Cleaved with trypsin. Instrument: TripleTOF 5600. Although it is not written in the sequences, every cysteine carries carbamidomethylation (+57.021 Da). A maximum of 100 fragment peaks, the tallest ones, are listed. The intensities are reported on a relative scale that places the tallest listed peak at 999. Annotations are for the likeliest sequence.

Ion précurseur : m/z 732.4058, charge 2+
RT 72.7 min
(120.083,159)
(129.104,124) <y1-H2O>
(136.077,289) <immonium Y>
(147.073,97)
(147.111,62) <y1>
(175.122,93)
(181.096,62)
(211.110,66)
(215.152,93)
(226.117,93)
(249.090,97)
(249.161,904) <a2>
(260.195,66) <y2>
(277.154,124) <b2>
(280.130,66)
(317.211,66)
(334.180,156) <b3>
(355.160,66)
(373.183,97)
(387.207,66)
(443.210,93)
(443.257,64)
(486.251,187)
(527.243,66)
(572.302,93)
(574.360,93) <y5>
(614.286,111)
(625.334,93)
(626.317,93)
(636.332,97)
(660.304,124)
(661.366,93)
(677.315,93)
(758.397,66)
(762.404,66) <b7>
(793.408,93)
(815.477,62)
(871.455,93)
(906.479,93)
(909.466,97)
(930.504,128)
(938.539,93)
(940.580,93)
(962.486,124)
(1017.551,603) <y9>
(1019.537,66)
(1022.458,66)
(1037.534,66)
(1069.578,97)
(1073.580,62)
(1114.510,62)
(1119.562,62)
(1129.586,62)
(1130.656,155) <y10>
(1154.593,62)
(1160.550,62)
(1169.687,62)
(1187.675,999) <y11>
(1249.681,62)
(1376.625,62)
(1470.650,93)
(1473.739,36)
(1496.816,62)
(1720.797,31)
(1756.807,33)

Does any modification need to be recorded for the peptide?
No, there is none to report.

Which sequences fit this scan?
YIGISDLQNSLLK
How sure: secure
Not ruled out: none

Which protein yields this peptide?
Complement C3 (LOC109059061, A0A9R0B3H1), residues 1626 to 1638; the same sequence is also encoded elsewhere (other genes: 5).

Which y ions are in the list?
y1, y2, y5, y9, y10 and y11.

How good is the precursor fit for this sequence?
Since the calculated m/z is 732.4088, the error works out to -4.2 ppm.

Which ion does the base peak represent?
It is y11 at m/z 1187.675: the last 11 residues (GISDLQNSLLK), charge 1+.